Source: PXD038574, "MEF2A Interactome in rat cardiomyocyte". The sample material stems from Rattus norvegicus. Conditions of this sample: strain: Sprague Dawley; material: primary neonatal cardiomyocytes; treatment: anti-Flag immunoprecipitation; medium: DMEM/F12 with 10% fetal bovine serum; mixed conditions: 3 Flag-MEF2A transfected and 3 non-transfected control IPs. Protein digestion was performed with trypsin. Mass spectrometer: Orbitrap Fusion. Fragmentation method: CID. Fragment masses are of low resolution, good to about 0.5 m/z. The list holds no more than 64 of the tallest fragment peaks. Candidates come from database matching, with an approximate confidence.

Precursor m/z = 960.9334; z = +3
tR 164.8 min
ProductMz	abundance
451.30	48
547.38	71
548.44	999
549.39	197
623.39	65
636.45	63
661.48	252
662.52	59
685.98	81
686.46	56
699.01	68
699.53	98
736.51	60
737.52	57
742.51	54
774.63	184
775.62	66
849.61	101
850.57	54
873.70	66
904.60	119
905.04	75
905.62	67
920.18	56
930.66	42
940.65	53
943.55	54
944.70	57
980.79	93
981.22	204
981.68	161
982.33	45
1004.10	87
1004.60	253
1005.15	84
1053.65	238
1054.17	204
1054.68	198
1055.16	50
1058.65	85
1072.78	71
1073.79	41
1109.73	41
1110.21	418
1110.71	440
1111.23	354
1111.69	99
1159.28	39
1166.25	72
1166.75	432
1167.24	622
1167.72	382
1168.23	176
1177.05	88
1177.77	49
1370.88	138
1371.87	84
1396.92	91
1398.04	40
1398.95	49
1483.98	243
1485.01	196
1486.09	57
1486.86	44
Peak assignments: 451.30 is y1 | 548.44 is y2 | 549.39 is y2 iso1 | 636.45 is b11^2+ | 661.48 is y3 | 662.52 is y3 iso1 | 685.98 is b12^2+ | 699.01 is y10^2+ | 742.51 is b13^2+ | 774.63 is y4 | 775.62 is y4 iso1 | 873.70 is y5 | 904.60 is b16^2+ | 930.66 is a7 | 940.65 is b7-H2O | 944.70 is y6 | 1004.10 is b18^2+ | 1053.65 is b19^2+ | 1072.78 is y7 | 1073.79 is y7 iso1 | 1110.21 is b20^2+ | 1166.75 is b21^2+ | 1370.88 is b12 | 1371.87 is b12 iso1 | 1396.92 is y10 | 1398.04 is y10 iso1 | 1483.98 is b13 | 1485.01 is b13 iso1
Call: [iTRAQ8plex]-LLGGVTIAQGGVLPNIQAVLLPK[iTRAQ8plex] via the M+1 peak (85%)
Modified residues: an iTRAQ 8-plex tag on the N-terminus and an iTRAQ 8-plex tag on K23
Formula: C119[13C]14H231N33[15N]2O34
Bonds covered: 10 of 22